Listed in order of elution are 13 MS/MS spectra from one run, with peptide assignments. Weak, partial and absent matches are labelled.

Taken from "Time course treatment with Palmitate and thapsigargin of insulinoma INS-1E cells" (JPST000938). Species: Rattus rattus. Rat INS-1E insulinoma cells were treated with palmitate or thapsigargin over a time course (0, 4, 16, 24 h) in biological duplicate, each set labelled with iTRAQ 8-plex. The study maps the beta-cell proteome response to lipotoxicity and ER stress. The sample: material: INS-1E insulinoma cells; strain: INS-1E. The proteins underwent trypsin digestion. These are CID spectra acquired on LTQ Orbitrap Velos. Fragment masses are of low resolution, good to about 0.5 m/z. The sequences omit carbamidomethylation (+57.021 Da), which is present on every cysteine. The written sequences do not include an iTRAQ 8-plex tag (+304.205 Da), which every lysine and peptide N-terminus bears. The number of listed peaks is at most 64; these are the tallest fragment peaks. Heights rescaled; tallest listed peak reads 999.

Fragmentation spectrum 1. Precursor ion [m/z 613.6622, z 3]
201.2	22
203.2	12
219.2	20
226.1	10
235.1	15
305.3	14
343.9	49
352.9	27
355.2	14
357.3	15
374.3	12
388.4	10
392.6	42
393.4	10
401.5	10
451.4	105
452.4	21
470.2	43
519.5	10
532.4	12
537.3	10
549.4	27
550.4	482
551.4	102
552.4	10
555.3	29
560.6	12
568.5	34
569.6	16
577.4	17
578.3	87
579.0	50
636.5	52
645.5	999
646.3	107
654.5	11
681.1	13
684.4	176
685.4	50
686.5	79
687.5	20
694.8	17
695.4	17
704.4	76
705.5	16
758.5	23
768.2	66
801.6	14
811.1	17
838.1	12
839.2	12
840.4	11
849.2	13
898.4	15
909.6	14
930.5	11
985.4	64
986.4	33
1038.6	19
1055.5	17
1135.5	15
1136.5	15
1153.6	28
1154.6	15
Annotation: y4(2+) = 352.9; y1 = 451.4; y1 iso1 = 452.4; y2 = 550.4; y2 iso1 = 551.4; b2 = 555.3; b7(2+) = 568.5; y8(2+) = 578.3; b9-H2O(2+) = 636.5; b9(2+) = 645.5; b3 = 684.4; b3 iso1 = 685.4; y4 = 704.4; y4 iso1 = 705.5
Possible sequences: {"SYEPQED[Dehydrated]PGVK": "fair, 80%"}
Precursor neutral mass: 1837.965 Da

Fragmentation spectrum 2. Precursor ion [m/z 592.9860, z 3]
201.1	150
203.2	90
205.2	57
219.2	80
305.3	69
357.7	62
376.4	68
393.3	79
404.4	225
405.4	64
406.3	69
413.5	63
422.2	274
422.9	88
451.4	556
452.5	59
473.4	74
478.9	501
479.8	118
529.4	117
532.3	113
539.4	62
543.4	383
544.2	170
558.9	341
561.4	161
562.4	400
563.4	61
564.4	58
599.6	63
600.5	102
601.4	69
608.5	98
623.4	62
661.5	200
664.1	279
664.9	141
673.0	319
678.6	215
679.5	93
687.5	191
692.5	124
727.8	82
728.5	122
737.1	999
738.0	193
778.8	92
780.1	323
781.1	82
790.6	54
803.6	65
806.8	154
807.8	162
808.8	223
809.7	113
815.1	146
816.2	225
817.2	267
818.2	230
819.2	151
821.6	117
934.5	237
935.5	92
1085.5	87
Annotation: a1 = 376.4; b1 = 404.4; b1 iso1 = 405.4; y1 = 451.4; y1 iso1 = 452.5; b6(2+) = 478.9; b2 = 532.3; b7(2+) = 543.4; y7(2+) = 558.9; y2-H2O = 561.4; y2-NH3 = 562.4; y2-NH3 iso1 = 563.4; y8(2+) = 623.4; b3 = 661.5; b9(2+) = 664.1; y9(2+) = 687.5; y3 = 692.5; y4-H2O = 803.6; y4 = 821.6; b7 = 1085.5
Possible sequences: {"VQESADELQK with a sodium ion in place of a proton (+21.982 Da) (unlocalised)": "good, 90%"}
Precursor neutral mass: 1775.936 Da

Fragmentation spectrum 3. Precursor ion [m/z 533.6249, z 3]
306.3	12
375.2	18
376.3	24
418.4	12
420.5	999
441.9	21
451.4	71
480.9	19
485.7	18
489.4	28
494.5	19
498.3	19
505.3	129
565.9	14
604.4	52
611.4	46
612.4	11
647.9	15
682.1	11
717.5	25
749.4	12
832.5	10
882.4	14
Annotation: b1 = 376.3; y5(2+) = 441.9; y1 = 451.4; b2 = 489.4; b3 = 604.4; y2 = 611.4; y2 iso1 = 612.4; b4 = 717.5; b5 = 832.5; y5 = 882.4
Possible sequences: {"ALDLDS[Dehydrated]SCK": "tentative, 45%", "ALDLDSS[Dehydrated]CK": "tentative, 45%"}
The doubt is over which residue is modified.
Precursor neutral mass: 1597.853 Da

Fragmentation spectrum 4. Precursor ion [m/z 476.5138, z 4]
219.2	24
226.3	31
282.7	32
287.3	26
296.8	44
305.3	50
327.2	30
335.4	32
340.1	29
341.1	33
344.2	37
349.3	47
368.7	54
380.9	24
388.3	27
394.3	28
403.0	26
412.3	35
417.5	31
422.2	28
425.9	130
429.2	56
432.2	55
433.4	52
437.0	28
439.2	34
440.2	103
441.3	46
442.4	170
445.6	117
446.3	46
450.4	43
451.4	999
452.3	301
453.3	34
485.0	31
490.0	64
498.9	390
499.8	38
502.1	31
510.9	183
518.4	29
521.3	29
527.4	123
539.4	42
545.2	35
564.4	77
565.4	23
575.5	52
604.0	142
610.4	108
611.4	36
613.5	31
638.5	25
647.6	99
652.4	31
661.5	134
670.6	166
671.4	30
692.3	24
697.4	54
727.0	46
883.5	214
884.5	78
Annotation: y5(2+) = 425.9; b6(2+) = 442.4; y1 = 451.4; b7(2+) = 498.9; y7(2+) = 510.9; b8(2+) = 527.4; b2 = 539.4; y2 = 564.4; y2 iso1 = 565.4; y8(2+) = 575.5; y9(2+) = 604.0; b3 = 610.4; b3 iso1 = 611.4; y10(2+) = 647.6; b11-H2O(2+) or y3-NH3 = 661.5; b11(2+) = 670.6; b4 = 697.4; b6 = 883.5; b6 iso1 = 884.5
Possible sequences: {"FSASGELGN[Deamidated]GNIK": "tentative, 55%", "FSASGELGNGN[Deamidated]IK": "speculative, 35%"}
The doubt is over which residue is modified.
Precursor neutral mass: 1902.026 Da

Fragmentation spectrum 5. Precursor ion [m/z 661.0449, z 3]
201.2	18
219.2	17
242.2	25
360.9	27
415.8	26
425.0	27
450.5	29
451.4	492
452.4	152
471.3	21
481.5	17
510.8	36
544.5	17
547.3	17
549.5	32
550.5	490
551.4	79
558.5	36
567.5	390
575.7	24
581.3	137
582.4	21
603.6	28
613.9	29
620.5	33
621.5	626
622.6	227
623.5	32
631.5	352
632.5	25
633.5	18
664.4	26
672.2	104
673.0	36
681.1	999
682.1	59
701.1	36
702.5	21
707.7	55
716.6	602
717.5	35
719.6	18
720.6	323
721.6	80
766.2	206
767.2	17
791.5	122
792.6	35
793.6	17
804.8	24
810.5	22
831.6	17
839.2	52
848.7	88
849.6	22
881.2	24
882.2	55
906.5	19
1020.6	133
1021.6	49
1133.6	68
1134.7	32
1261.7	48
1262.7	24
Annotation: y4(2+) = 360.9; y5(2+) = 425.0; y1 = 451.4; b6(2+) = 510.8; y2 = 550.5; y2 iso1 = 551.4; b7-H2O(2+) = 558.5; b7(2+) = 567.5; b2 = 581.3; b2 iso1 = 582.4; y3-H2O = 603.6; y3 = 621.5; y3 iso1 = 622.6; b8(2+) = 631.5; b9-H2O(2+) = 672.2; b9(2+) = 681.1; y10(2+) = 701.1; y4-H2O = 702.5; b10(2+) = 716.6; y4 = 720.6; y4 iso1 = 721.6; b11(2+) = 766.2; b4 = 791.5; b4 iso1 = 792.6; y5 = 848.7; y5 iso1 = 849.6; b5 = 906.5; b6 = 1020.6; b6 iso1 = 1021.6; b7 = 1133.6; b7 iso1 = 1134.7; b8 = 1261.7; b8 iso1 = 1262.7
Possible sequences: {"M[Oxidation]EPLN[Deamidated]NLQVAVK": "fair, 80%", "M[Oxidation]EPLNN[Deamidated]LQVAVK": "speculative, 15%"}
The doubt is over which residue is modified.
Precursor neutral mass: 1980.113 Da

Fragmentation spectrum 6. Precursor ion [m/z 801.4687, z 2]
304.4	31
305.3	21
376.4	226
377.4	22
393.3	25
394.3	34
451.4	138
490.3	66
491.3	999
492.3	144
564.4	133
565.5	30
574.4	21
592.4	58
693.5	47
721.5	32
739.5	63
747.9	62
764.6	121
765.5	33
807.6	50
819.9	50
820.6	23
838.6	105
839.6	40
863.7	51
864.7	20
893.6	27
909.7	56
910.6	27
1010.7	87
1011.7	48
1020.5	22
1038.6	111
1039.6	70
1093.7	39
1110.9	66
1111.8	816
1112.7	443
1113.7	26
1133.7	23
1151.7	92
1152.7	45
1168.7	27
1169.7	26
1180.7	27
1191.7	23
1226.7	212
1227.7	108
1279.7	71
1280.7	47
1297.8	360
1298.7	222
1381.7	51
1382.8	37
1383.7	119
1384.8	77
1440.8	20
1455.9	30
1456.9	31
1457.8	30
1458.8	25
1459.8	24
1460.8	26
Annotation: b1 = 376.4; b1 iso1 = 377.4; y1 = 451.4; b2 = 491.3; b2 iso1 = 492.3; a3 or y2 = 564.4; b3-H2O = 574.4; b3 = 592.4; y3 = 693.5; b4-H2O = 721.5; b4 = 739.5; y4 = 764.6; y4 iso1 = 765.5; b5-H2O = 820.6; b5 = 838.6; b5 iso1 = 839.6; y5 = 863.7; y5 iso1 = 864.7; b6 = 909.7; b6 iso1 = 910.6; y6 = 1010.7; y6 iso1 = 1011.7; b7-H2O = 1020.5; b7 = 1038.6; b7 iso1 = 1039.6; y7-H2O = 1093.7; y7 = 1111.8; y7 iso1 = 1112.7; b8-H2O = 1133.7; b8 = 1151.7; b8 iso1 = 1152.7; y8 = 1226.7; y8 iso1 = 1227.7
Possible sequences: {"AN[Deamidated]TFVAELK": "firm, 99%"}
Precursor error: -3.6 ppm
Cleavages seen: 8 of 8
Precursor neutral mass: 1600.923 Da

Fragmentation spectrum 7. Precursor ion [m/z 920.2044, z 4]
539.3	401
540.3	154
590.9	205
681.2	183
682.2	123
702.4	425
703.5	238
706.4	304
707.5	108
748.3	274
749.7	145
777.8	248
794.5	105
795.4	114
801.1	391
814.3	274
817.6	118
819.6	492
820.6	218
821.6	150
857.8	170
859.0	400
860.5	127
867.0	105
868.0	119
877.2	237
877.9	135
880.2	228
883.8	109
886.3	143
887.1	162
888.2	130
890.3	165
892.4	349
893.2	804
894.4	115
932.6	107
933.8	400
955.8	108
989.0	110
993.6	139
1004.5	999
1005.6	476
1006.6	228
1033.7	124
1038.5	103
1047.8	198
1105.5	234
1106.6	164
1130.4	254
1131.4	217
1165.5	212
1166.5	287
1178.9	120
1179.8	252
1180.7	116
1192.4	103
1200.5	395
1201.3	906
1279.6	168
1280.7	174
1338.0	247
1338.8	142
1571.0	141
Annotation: y5 = 681.2; y6 = 794.5; y7-NH3 = 890.3; y8 = 1004.5; y8 iso1 = 1005.6; y9 = 1105.5; y9 iso1 = 1106.6; b18(2+) or y21-H2O(2+) = 1130.4; b19(2+) = 1165.5; b23(2+) = 1338.0
Possible sequences: {"LTPRPSPSPM[Dioxidation]IESTPMSIAGDATPLLDEM[Oxidation]DR": "speculative, 25%", "LTPRPSPSPMIESTPM[Dioxidation]SIAGDATPLLDEM[Oxidation]DR": "speculative, 10%"}
The doubt is over which residue is modified.
Precursor neutral mass: 3676.788 Da

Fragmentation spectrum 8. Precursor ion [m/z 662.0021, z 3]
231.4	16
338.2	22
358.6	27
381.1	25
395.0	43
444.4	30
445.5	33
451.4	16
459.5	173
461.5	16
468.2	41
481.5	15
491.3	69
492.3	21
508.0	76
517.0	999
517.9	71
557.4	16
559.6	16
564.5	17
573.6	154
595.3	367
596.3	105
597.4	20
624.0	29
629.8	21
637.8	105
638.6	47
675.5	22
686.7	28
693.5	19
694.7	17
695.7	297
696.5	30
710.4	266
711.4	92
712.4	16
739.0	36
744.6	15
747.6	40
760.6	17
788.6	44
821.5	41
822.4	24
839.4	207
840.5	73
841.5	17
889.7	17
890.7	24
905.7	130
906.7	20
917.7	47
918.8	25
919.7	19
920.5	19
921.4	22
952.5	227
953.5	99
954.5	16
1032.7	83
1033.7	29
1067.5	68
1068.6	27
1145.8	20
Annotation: b4(2+) = 395.0; b5(2+) = 459.5; b1 = 461.5; y3-NH3 = 491.3; y3-NH3 iso1 = 492.3; b6-H2O(2+) = 508.0; b6(2+) = 517.0; b7(2+) = 573.6; y4 = 595.3; y4 iso1 = 596.3; b8(2+) = 637.8; b3 = 675.5; b9(2+) = 695.7; y5 = 710.4; y5 iso1 = 711.4; b10(2+) = 739.0; b4 = 788.6; y6 = 839.4; y6 iso1 = 840.5; b12(2+) = 905.7; b5 = 917.7; b5 iso1 = 918.8; y7 = 952.5; y7 iso1 = 953.5; b6 = 1032.7; b6 iso1 = 1033.7; y8 = 1067.5; y8 iso1 = 1068.6; b7 = 1145.8
Possible sequences: {"RLTLEDLEDSW[Dioxidation]DR": "good, 85%"}
Precursor error: -0.4 ppm
Cleavages seen: 10 of 12
Precursor neutral mass: 1982.984 Da

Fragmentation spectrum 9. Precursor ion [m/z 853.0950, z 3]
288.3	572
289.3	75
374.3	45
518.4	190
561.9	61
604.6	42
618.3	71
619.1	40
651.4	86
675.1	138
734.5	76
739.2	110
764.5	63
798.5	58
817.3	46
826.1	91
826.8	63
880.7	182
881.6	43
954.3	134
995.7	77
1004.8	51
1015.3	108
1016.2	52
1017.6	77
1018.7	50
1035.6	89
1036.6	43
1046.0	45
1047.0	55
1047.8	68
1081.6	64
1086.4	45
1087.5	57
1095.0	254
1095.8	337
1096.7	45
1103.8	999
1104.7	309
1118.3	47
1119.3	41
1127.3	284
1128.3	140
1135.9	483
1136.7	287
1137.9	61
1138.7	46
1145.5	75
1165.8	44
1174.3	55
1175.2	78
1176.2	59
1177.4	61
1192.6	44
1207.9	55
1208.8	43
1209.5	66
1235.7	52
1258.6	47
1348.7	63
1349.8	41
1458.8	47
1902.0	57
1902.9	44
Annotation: y2 = 288.3; b6(2+) = 518.4; b7(2+) = 561.9; b8(2+) = 618.3; y5 or b3 = 651.4; b9(2+) = 675.1; b10(2+) = 739.2; b4 = 764.5; y6 = 798.5; b13(2+) = 880.7; y16(2+) or b14(2+) = 954.3; b15(2+) = 1004.8; b6-H2O = 1017.6; b6 = 1035.6; b6 iso1 = 1036.6; y18(2+) = 1047.0; y9 = 1081.6; b17(2+) = 1135.9; y10 = 1209.5; b8 = 1235.7; b9 = 1348.7; b9 iso1 = 1349.8; b10-H2O = 1458.8
Possible sequences: {"CSVIRDSLLQD[Dehydrated]GEFTM[Oxidation]DLR": "fair, 65%", "CSVIRDSLLQDGE[Dehydrated]FTM[Oxidation]DLR": "speculative, 20%"}
The doubt is over which residue is modified.
Precursor neutral mass: 2556.263 Da

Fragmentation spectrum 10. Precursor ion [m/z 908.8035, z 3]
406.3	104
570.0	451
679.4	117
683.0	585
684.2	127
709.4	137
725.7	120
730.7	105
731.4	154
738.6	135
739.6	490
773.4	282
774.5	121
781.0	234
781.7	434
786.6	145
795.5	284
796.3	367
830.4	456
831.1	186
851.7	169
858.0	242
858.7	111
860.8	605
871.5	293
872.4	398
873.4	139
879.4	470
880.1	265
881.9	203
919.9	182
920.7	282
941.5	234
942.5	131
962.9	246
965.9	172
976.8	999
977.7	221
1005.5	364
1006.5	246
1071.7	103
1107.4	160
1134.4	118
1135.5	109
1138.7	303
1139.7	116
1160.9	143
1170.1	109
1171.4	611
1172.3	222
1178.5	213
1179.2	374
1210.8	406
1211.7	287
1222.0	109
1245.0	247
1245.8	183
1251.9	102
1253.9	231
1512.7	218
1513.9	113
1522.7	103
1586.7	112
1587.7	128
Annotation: b1 = 406.3; b5(2+) = 570.0; b7(2+) = 683.0; b8(2+) = 739.6; y6 = 773.4; y6 iso1 = 774.5; b9(2+) = 796.3; b10(2+) = 871.5; b11(2+) = 919.9; b12(2+) = 976.8; y9 = 1134.4; b5 = 1138.7; b5 iso1 = 1139.7; b15(2+) = 1171.4; b16(2+) = 1245.0; y13 = 1586.7; y13 iso1 = 1587.7
Possible sequences: {"TNGKEPELLEPIPYEFM[Oxidation]A and a sodium ion in place of a proton (+21.982 Da), position not fixed by the fragments": "fair, 75%", "TNGKEPELLEPIP[Oxidation]YEFMA and a sodium ion in place of a proton (+21.982 Da), position not fixed by the fragments": "speculative, 10%"}
The doubt is over which residue is modified.
Precursor neutral mass: 2723.389 Da

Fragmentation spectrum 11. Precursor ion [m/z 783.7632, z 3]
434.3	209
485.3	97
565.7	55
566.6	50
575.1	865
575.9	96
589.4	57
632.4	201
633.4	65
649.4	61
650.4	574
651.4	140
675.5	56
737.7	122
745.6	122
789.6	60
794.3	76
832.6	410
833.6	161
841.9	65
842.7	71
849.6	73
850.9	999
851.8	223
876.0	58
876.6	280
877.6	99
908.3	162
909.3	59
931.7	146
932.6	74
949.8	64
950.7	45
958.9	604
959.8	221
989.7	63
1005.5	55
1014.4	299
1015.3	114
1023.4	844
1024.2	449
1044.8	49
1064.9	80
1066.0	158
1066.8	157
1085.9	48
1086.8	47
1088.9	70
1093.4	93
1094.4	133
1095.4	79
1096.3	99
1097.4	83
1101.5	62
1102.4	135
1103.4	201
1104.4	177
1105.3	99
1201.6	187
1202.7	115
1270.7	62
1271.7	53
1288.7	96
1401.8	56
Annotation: b1 = 434.3; y4-NH3 = 485.3; y10(2+) = 575.1; y5 = 649.4; b3 = 650.4; b3 iso1 = 651.4; y13(2+) = 737.7; b4-H2O or y6-NH3 = 745.6; y7-NH3 = 832.6; y7-NH3 iso1 = 833.6; y7 = 849.6; y15(2+) or b13(2+) = 850.9; b5 = 876.6; b5 iso1 = 877.6; y16(2+) = 908.3; y8-NH3 = 931.7; y8-NH3 iso1 = 932.6; y17(2+) = 958.9; b6 = 989.7; b8 = 1201.6; b8 iso1 = 1202.7; b9-H2O = 1270.7; b9-H2O iso1 = 1271.7; b9 = 1288.7; b10 = 1401.8
Possible sequences: {"ETDLLLD[Dehydrated]DSLVSLFGNRR": "tentative, 50%", "ETDLLLDD[Dehydrated]SLVSLFGNRR": "speculative, 35%"}
The doubt is over which residue is modified.
Precursor neutral mass: 2348.268 Da

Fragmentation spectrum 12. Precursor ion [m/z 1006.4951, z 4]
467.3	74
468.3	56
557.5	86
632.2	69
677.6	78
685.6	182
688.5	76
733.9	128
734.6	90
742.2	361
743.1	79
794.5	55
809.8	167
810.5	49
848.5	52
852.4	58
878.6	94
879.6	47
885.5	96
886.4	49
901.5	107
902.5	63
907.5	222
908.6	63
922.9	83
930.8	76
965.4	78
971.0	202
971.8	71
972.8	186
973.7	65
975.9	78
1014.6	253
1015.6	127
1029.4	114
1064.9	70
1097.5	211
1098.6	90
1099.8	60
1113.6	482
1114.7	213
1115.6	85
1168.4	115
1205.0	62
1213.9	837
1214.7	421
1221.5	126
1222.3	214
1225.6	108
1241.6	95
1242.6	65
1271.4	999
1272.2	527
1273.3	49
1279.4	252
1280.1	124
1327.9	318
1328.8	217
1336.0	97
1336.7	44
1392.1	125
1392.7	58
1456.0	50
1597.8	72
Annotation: none made
Possible sequences: unidentified
Precursor neutral mass: 4021.951 Da

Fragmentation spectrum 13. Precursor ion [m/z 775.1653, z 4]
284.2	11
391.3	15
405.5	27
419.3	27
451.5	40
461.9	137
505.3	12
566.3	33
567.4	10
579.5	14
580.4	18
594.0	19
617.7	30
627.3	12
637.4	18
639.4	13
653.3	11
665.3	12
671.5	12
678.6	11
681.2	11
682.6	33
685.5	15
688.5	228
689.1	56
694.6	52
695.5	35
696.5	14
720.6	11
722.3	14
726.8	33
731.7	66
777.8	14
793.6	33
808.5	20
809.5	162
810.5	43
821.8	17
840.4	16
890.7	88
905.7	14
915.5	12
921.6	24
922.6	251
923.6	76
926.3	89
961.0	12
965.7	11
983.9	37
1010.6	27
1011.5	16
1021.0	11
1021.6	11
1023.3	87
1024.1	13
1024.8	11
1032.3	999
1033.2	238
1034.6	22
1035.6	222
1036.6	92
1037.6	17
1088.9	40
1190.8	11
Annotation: none made
Possible sequences: no reliable match
Precursor neutral mass: 3096.632 Da